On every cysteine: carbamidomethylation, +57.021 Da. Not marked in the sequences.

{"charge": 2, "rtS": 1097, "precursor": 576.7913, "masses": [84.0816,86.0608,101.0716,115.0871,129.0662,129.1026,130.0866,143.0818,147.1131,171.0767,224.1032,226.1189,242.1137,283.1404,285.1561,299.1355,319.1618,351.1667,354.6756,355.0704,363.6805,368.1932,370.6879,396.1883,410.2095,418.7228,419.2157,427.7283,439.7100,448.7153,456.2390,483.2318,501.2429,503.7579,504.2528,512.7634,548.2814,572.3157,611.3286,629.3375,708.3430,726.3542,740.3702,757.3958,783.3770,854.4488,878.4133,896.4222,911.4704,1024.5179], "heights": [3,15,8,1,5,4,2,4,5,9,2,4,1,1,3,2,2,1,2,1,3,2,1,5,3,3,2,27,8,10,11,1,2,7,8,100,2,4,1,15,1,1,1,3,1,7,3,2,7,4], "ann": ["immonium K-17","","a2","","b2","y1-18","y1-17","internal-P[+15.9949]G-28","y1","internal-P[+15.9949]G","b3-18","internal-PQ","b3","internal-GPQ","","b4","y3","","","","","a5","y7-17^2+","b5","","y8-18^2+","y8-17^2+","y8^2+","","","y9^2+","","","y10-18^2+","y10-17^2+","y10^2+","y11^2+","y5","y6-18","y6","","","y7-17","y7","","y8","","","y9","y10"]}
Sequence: GAP[+15.9949]GPQGPRGDK, highly likely
PTMs: oxidation on P3
Formula: C47H77N17O17
Matched intensity: 82%
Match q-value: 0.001
Observed mass: 1151.568 Da

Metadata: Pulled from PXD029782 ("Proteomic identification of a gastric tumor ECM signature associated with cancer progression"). The sample was sourced from Homo sapiens. Sample conditions: material: normal distant gastric mucosa ECM (decellularized); clinical group: gastric adenocarcinoma patient. The protease here was trypsin. Spectra from Q Exactive, fragmentation method HCD.